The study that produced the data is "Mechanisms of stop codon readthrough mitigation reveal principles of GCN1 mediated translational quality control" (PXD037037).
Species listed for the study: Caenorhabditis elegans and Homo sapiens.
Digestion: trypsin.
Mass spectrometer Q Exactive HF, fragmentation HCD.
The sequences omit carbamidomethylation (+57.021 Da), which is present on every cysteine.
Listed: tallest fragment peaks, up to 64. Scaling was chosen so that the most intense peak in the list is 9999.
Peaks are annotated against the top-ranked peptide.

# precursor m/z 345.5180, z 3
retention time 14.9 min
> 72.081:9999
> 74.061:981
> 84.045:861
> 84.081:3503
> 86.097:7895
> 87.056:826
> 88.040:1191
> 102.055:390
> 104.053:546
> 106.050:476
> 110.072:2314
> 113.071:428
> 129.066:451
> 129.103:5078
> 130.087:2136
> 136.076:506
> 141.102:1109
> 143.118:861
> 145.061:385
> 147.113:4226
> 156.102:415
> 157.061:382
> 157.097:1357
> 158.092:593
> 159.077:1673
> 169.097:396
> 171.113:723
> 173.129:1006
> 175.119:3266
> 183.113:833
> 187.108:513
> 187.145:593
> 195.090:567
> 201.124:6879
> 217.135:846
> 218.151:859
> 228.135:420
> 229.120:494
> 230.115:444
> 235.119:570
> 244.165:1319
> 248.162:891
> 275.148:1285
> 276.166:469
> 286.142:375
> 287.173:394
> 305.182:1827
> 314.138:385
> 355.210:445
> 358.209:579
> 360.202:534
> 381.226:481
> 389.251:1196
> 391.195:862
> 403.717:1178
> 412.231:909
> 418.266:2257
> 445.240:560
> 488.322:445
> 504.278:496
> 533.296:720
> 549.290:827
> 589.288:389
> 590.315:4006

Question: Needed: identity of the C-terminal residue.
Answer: Lysine, symbol K.

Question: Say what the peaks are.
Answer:
147.11: y1
74.06: y1++
218.15: y2
355.21: y3
412.23: y4
549.29: y5
275.15: y5++
360.20: y7++
403.72: y8++
229.12: b2
129.10: y1-H2O
130.09: y1-NH3
88.04: a1
201.12: a2
84.08: imm. K-NH3
86.10: imm. L/I
110.07: imm. H

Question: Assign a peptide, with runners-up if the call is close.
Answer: DLSGLHGHAK [0.99]

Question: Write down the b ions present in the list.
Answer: b2.

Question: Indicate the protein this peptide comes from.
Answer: Large ribosomal subunit protein uL2 C-terminal domain-containing protein (mrpl-2, O45110, Caenorhabditis elegans), residues 296 to 305.

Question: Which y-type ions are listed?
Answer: y1, y2, y3, y4, y5, y7 and y8.